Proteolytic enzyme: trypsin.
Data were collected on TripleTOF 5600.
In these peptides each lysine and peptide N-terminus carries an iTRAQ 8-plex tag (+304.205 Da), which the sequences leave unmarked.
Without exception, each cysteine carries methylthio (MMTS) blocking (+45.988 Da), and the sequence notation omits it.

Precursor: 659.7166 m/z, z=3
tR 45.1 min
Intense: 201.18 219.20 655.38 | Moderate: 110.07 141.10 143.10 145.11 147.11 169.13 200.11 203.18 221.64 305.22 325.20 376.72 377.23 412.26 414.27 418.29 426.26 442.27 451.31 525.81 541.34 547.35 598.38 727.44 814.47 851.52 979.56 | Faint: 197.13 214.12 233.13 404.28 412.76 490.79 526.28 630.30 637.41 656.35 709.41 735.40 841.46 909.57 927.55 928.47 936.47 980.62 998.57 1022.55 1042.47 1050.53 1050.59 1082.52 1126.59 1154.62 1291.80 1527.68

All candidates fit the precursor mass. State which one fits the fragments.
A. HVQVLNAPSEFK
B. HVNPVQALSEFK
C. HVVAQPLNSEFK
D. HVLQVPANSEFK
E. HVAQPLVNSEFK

Result: B, HVNPVQALSEFK. How many b and y ions match? 7 for A, 16 for B, 7 for C, 7 for D and 7 for E.

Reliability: firm, 99%
Fragment matches: 655.38 [b3], 451.31 [y1], 598.38 [y2], 376.72 [b4^2], 442.27 [b1], 814.47 [y4], 414.27 [a1], 541.34 [b2], 979.56 [b6], 851.52 [b5], 110.07 [imm H], 221.64 [b1^2], 169.13 [internal PV-28], 426.26 [b5^2], 525.81 [b7^2], 727.44 [y3], 197.13 [internal PV], 214.12 [internal VN], 998.57 [y6], 1050.59 [b7], 709.41 [y3-18], 490.79 [y6-18^2], 735.40 [b4-17], 927.55 [y5]